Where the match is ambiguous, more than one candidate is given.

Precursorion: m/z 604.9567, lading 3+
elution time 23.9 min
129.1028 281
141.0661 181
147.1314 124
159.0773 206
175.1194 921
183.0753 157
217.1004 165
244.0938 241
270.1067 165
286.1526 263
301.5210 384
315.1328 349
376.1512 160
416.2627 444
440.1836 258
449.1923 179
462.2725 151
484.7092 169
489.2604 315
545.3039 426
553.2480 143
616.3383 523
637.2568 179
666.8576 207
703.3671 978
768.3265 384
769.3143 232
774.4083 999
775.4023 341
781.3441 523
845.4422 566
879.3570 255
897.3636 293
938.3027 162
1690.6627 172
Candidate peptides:
  EASSHAADQAAASAELQR (prob. 99%)
Modifications: none
Formula: C72H117N25O30
Calculated mass: 1811.8398 Da
Bond coverage: 9 of 17
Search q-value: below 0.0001
Ion assignments: y1 175.1194, y3 416.2627, y4 545.3039, y5 616.3383, y6 703.3671, y7 774.4083, y8 845.4422, b8 769.3143, b9 897.3636, b9(2+) 449.1923, b10(2+) 484.7092, y2-NH3 286.1526, b2-H2O 183.0753, b3-H2O 270.1067, b8-H2O(2+) 376.1512, b9-H2O 879.3570, b9-H2O(2+) 440.1836, int. AS-H2O 141.0661, int. AS 159.0773, int. DQ 244.0938

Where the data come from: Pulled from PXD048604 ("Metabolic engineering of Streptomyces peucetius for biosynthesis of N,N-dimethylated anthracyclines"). Source organism: Streptomyces peucetius subsp. caesius. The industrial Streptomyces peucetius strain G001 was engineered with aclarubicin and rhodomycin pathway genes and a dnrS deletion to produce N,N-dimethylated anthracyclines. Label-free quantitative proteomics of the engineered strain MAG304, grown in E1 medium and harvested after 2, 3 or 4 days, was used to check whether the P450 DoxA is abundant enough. The proteins underwent trypsin digestion. Tandem mass spectra were obtained on Q Exactive HF by means of HCD fragmentation.